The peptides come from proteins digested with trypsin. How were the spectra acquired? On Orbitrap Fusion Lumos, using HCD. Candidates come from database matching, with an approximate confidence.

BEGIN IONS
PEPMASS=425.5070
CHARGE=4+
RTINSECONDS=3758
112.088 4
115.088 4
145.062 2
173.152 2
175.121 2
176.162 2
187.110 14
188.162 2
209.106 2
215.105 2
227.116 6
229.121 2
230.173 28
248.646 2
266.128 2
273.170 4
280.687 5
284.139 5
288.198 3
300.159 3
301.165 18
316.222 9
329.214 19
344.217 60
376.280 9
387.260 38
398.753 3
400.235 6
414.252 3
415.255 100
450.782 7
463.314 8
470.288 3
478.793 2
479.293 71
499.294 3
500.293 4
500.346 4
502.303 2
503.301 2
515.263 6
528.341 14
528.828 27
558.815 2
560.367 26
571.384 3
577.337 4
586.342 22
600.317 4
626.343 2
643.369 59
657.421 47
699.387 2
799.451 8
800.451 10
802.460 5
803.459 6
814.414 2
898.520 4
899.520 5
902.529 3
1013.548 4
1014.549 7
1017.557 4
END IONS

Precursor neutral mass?
The m/z less the proton mass (1.00728), all multiplied by 4, is 1697.999 Da.

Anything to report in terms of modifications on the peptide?
Yes; a TMT 6/10/11-plex tag on the N-terminus and a TMT 6/10/11-plex tag on K12.

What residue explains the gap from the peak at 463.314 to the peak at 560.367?
The distance between the peaks is 97.053, which fits the residue mass of proline (P), 97.053.

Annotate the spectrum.
112.088: imm. R-17, 145.062: GS internal, 187.110: DV-28 internal, 215.105: DV internal, 229.121: LD internal, 230.173: cleaved tag, 280.687: y3^2+, 300.159: ALD internal, 301.165: GSR internal, 316.222: a1, 329.214: y4^2+, 344.217: b1, 376.280: y1, 387.260: a2, 398.753: y5-17^2+, 400.235: VGSR internal, 415.255: b2, 450.782: y6^2+, 463.314: y2, 470.288: y7-18^2+, 479.293: y7^2+, 500.346: a3, 528.341: b3, 528.828: y8^2+, 560.367: y3, 577.337: y9-18^2+, 586.342: y9^2+, 626.343: b4-17, 643.369: b4, 657.421: y4

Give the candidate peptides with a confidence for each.
[TMT6plex]-NALDVGSRPPSK[TMT6plex]
Estimated confidence: firm
Runners-up: nothing close

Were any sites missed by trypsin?
None.

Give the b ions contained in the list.
b1, b2, b3 and b4.